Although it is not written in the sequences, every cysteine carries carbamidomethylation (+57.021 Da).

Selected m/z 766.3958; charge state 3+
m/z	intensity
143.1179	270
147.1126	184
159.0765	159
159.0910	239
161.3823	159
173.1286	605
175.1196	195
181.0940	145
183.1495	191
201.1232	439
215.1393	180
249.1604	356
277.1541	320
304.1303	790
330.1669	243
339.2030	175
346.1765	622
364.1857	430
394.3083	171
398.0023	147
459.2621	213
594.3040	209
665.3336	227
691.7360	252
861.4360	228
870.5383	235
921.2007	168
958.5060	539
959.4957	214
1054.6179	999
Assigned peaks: 147.1126: y1 +K | 346.1765: y5(2+) | 958.5060: y8 +PGL | 201.1232: b2 +TV | 330.1669: b3 +E | 277.1541: y2-NH3 | 173.1286: a2 | 339.2030: int(PIQ) | 665.3336: int(PGLSFY)
Candidates, best first: {"TVELVEEPIQNSPGLSFYFK": 0.90}
PTMs: none
Monoisotopic mass: 2296.1627 Da
Precursor error: +1.2 ppm
Explained intensity: 36%
Cleavages seen: 5 of 19
Observed mass: 2296.166 Da
Order taken from the database: T1-V2, L4-S12, P13-L15, S16-F19

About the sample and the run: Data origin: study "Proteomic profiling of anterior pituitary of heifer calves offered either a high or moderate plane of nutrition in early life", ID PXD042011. The sample derives from Bos taurus. Recorded for this sample: material: anterior pituitary; time: 21 weeks of age. Peptides were generated by digestion with trypsin. Setup: Q Exactive HF, HCD.